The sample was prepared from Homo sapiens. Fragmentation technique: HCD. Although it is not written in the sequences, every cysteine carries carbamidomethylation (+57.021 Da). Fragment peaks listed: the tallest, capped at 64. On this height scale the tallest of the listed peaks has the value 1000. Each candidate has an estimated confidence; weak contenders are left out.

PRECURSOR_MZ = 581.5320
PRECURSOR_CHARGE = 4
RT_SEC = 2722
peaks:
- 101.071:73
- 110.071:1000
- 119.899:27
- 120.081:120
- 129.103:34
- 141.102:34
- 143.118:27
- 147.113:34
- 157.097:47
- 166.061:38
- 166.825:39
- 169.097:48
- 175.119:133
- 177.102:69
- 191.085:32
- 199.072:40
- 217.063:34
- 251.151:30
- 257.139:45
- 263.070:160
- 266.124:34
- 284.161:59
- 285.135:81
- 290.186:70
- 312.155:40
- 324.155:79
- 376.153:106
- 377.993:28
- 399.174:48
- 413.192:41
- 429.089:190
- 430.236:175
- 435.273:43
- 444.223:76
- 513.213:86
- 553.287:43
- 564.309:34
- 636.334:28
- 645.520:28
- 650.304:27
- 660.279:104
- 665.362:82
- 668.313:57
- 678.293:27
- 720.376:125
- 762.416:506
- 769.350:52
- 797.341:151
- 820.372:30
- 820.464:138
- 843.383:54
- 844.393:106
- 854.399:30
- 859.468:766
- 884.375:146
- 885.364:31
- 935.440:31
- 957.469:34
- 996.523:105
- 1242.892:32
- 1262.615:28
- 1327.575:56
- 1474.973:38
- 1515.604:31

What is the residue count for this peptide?
It has 19 residues.

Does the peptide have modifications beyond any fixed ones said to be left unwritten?
Modified: yes (oxidation on M1).

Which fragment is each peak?
y1 +R 175.119 | y3 +FI 435.273 | y4 +E 564.309 | y5 +T 665.362 | y6 +P 762.416 | y7 +P 859.468 | y7^2 430.236 | y8 +H 996.523 | y10^2 +FQ 636.334 | y12^2 +PA 720.376 | b2 +M[Oxidation]D 263.070 | b3 +I 376.153 | b4 +H 513.213 | b5 +F 660.279 | b6 +H 797.341 | b6^2 399.174 | b7 +S 884.375 | b2-CH4SO 199.072 | b3-CH4SO 312.155 | b7-CH4SO 820.372 | a6 769.350 | int. PA-CO 141.102 | int. PA 169.097 | int. IH 251.151 | int. HF-CO 257.139 | int. QH 266.124 | int. HF 285.135 | int. FQH 413.192 | int. PAFQ 444.223 | Q immonium 101.071 | H immonium 110.071 | F immonium 120.081

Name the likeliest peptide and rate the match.
M[Oxidation]DIHFHSPAFQHPPTEFIR
Posterior probability: 0.99

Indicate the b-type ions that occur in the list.
b2, b3, b4, b5, b6 and b7.

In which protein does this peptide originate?
Clusterin (CLU, P10909), residues 258 to 276.

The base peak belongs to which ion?
m/z 110.071: H immonium, the immonium ion of histidine.

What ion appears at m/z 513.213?
That peak, m/z 513.213, is b4: the first 4 residues (MDIH), charge 1+.